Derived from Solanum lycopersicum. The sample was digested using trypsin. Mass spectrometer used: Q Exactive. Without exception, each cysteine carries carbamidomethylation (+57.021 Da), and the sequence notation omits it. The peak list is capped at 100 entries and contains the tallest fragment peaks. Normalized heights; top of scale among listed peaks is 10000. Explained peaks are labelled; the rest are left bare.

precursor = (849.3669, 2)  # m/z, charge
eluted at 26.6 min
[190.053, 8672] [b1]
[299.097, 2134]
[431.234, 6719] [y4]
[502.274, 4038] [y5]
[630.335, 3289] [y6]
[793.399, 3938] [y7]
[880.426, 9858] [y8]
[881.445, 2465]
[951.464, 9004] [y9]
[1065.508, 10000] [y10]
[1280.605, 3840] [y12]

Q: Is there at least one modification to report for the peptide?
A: Yes, it has acetylation on the N-terminus and oxidation on M1.

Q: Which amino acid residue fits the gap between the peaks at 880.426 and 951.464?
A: The step is 71.038; alanine (A) has residue mass 71.037 and matches it.

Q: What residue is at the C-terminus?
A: Arginine (R)

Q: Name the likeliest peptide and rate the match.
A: [Acetyl]-M[Oxidation]NNSQNASYQAGQAR
Posterior probability: 99%

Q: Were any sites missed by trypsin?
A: No site was missed.

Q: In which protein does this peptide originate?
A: Pollen coat protein (LOC101243946, A0A3Q7FBB9), residues 1 to 15.

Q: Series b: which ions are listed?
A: b1.